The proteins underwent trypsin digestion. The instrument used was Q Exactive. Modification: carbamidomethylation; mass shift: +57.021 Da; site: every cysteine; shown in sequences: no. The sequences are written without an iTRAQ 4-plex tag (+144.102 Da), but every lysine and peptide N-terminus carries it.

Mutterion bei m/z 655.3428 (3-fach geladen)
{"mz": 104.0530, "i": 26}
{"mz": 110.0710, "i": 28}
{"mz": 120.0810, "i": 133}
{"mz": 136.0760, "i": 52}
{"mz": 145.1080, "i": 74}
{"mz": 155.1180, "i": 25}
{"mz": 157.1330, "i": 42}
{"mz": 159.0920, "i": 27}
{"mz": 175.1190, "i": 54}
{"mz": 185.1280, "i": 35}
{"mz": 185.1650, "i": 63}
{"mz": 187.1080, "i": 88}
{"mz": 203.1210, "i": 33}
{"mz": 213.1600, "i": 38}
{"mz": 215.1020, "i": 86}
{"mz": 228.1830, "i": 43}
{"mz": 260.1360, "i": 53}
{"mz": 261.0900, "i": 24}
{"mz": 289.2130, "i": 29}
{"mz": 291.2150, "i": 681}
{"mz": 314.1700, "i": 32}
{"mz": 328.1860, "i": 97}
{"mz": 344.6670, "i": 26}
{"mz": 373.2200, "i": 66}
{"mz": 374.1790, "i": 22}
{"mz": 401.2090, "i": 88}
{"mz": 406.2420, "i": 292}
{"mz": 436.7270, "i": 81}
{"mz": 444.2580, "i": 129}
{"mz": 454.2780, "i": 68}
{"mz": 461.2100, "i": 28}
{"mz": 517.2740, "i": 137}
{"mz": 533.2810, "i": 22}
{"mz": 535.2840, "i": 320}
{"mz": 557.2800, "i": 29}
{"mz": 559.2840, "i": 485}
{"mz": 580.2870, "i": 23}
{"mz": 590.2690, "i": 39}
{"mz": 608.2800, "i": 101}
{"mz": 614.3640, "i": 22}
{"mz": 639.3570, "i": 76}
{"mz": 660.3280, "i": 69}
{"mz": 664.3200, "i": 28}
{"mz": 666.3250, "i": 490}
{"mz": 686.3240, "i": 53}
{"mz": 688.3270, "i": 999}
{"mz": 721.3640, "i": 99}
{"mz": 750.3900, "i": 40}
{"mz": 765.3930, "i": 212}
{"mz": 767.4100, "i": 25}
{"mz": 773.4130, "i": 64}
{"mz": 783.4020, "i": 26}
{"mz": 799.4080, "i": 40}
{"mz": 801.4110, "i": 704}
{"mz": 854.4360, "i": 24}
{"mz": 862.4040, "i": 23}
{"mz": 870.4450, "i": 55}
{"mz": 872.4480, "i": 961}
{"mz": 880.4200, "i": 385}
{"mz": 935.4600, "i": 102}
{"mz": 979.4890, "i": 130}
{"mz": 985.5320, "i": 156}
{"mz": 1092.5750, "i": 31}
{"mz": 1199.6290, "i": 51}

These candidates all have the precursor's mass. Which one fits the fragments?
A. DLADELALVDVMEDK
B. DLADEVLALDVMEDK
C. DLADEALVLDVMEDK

A. Matched b and y ions by option: 17 for A, 12 for B and 14 for C.

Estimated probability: 0.99
Fragment matches: {"b5": 688.3270, "b7": 872.4480, "b6": 801.4110, "y1": 291.2150, "y4": 666.3250, "b4": 559.2840, "y6": 880.4200, "y3": 535.2840, "y2": 406.2420, "y5": 765.3930, "b8": 985.5320, "y3-H2O": 517.2740, "y7": 979.4890, "b3": 444.2580, "internal-LVD": 328.1860, "internal-VD-CO": 187.1080, "internal-VD": 215.1020, "whole tag": 145.1080, "a5": 660.3280, "b2": 373.2200, "a6": 773.4130, "internal-LV-CO": 185.1650, "b1": 260.1360, "b10": 1199.6290, "internal-LA-CO": 157.1330, "internal-LV": 213.1600, "internal-LA": 185.1280, "internal-ELA": 314.1700, "y8": 1092.5750, "Imm-M": 104.0530, "b6-H2O": 783.4020, "b7-H2O": 854.4360, "internal-ME": 261.0900, "y6-H2O": 862.4040}